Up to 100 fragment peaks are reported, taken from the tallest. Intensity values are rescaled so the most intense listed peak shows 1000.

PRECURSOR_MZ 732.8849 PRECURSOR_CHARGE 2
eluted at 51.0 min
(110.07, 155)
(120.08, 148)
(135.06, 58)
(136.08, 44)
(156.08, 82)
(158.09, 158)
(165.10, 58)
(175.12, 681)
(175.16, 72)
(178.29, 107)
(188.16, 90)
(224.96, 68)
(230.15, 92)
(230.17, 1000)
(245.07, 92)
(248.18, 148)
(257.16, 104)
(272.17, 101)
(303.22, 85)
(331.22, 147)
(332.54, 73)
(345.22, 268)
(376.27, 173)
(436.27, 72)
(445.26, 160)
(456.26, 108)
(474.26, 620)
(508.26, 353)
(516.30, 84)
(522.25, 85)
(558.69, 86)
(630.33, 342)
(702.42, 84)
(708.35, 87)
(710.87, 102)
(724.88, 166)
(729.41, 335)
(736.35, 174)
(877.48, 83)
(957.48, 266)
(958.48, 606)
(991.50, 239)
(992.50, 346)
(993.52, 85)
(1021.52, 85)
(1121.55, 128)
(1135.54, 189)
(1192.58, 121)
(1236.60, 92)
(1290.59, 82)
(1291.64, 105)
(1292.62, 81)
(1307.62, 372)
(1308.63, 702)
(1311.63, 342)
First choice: [+229.1629]-TNANVFDEAVR
Chance of being right: 99%
Modified residues: a TMT 6/10/11-plex tag on the N-terminus | Molecular formula: C60[13C]4H102N17[15N]O21 | Matched intensity: 43% | Bond coverage: 8 of 10
Marked peaks:
230.17,tag ion
175.12,y1
474.26,y4
630.33,b4
729.41,b5
345.22,y3
991.50,b7
736.35,y6
445.26,b2
158.09,y1-NH3
120.08,immonium F
331.22,b1
456.26,y4-H2O
257.16,y2-NH3
303.22,a1
516.30,b3

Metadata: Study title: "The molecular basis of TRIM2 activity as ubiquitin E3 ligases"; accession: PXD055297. Organisms in this study: Homo sapiens and Mus musculus. The sample: method: TMT isobaric labelling, high pH reversed-phase fractionation, nanoLC-MS/MS DDA; fraction: fraction 7. Cleavage enzyme: trypsin. For these spectra the fragmentation method was HCD.